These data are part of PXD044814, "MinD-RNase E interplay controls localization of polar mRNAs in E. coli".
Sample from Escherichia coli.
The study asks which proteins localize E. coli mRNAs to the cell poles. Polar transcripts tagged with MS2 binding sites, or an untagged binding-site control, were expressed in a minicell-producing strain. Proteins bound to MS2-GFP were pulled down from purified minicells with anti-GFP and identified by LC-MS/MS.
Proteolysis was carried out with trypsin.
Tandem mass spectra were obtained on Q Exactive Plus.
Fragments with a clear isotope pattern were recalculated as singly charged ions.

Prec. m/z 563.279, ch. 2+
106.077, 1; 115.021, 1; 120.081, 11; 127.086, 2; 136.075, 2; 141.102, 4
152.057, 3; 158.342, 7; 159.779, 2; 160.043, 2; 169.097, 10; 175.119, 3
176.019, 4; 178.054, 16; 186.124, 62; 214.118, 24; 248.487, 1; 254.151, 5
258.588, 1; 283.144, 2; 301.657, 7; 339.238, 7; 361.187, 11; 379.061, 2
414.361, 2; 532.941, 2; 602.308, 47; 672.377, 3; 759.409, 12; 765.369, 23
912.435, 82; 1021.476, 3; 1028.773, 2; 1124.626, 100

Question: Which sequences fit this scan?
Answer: NVFYPQMAR
P(correct): 99%

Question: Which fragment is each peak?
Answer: 175.119 = y1, 602.308 = y5, 301.657 = y5^2, 765.369 = y6, 912.435 = y7, 214.118 = b2, 361.187 = b3, 186.124 = a2, 120.081 = imm F, 136.075 = imm Y

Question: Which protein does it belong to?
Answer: Protein YeeZ (yeeZ, P0AD13), residues 221 to 229.

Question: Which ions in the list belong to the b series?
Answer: b2 and b3.

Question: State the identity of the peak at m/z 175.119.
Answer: Peak m/z 175.119 -> y1: the last residue (R), charge 1+.

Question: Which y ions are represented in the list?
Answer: y1, y5, y6 and y7.